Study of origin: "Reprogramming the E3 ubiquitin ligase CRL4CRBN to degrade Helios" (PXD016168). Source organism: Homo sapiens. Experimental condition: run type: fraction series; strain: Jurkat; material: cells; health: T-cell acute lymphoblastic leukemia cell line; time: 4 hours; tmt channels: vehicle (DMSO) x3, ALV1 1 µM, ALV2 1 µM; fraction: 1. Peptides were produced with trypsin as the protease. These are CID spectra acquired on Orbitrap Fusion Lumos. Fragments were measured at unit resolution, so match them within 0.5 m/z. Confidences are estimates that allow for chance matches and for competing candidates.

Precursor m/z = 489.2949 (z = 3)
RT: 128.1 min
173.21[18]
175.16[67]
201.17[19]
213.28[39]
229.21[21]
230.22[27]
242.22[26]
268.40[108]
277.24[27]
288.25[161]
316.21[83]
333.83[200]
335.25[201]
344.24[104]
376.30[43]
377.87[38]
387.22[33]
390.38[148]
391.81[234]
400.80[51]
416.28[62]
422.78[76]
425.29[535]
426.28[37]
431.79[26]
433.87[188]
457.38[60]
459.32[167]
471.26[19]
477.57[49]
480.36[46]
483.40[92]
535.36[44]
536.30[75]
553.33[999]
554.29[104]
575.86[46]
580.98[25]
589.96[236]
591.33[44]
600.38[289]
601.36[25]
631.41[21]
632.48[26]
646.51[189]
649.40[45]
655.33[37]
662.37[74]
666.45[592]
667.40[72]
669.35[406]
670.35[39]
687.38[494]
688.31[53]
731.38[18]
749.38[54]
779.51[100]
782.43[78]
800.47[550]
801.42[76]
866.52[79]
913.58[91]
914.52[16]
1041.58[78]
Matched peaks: y1 (175.16), y2 (288.25), y3 (425.29), y3(2+) (213.28), y4 (553.33), y4(2+) (277.24), y5 (666.45), y5(2+) (333.83), y6 (779.51), y6(2+) (390.38), y7 (866.52), y7(2+) (433.87), b2 (416.28), b4 (600.38), b5 (687.38), b5(2+) (344.24), b6 (800.47), b6(2+) (400.80), b7 (913.58), b7(2+) (457.38), b8 (1041.58), b9(2+) (589.96), b10(2+) (646.51), y4-18 (535.36), y4-17 (536.30), y5-17 (649.40), b5-18 (669.35), b5-18(2+) (335.25), b6-18 (782.43), b6-18(2+) (391.81), a3 (459.32), p-18(3+) (483.40), y3 isotope (426.28), b4 isotope (601.36), y5 isotope (667.40), b5-18 isotope (670.35), b5 isotope (688.31), b6 isotope (801.42), b7 isotope (914.52)
Peptide: [+229.1629]-EGALSLLQHLR, 99%
Mods: a TMT 6/10/11-plex tag on the N-terminus
Calculated mass: 1464.8616 Da
Precursor error: +0.9 ppm
Matched intensity: 87%
Protein: Ethanolamine kinase 1 (ETNK1, Q9HBU6)
Taxon: Homo sapiens
Order not shown by the fragments: E1-G2, A3-L4